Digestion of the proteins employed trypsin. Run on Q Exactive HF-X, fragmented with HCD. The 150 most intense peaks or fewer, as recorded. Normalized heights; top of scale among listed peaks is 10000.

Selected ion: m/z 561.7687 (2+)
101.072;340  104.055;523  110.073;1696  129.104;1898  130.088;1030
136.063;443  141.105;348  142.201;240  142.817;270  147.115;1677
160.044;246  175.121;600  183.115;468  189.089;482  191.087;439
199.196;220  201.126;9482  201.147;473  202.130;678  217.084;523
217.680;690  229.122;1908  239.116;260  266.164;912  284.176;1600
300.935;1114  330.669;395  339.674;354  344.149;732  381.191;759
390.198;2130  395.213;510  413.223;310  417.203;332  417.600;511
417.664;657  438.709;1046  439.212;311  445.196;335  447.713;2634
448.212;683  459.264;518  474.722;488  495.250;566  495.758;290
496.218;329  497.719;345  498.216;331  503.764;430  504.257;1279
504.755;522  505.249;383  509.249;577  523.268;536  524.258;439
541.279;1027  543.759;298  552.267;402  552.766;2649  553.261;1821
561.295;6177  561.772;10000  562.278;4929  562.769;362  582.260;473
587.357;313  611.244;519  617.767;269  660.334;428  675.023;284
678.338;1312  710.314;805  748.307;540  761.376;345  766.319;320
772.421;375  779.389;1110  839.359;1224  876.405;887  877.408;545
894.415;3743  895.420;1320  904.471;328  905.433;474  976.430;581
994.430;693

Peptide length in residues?
The peptide is 9 residues long.

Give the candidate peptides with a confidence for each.
DIDTHQEHK [99%]

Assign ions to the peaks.
147.12: y_1
284.18: y_2
413.22: y_3
541.28: y_4
678.34: y_5
339.67: y_5^2
779.39: y_6
390.20: y_6^2
894.42: y_7
447.71: y_7^2
504.26: y_8^2
229.12: b_2
344.15: b_3
445.20: b_4
582.26: b_5
710.31: b_6
839.36: b_7
976.43: b_8
129.10: y_1-H2O
130.09: y_1-NH3
266.16: y_2-H2O
395.21: y_3-H2O
523.27: y_4-H2O
524.26: y_4-NH3
660.33: y_5-H2O
330.67: y_5-H2O^2
761.38: y_6-H2O
381.19: y_6-H2O^2
876.41: y_7-H2O
438.71: y_7-H2O^2
495.25: y_8-H2O^2
201.13: a_2
417.20: a_4
552.77: precursor-H2O^2
553.26: precursor-NH3^2
561.77: precursor^2
189.09: internal DT-CO
217.08: internal DT
239.12: internal TH
496.22: internal THQE
101.07: imm Q
110.07: imm H
202.13: a_2+i
439.21: y_7-H2O^2+i
448.21: y_7^2+i
504.76: y_8^2+i
562.28: precursor^2+i
877.41: y_7-H2O+i
895.42: y_7+i

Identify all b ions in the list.
b2, b3, b4, b5, b6, b7 and b8.

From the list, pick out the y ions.
y1, y2, y3, y4, y5, y6, y7 and y8.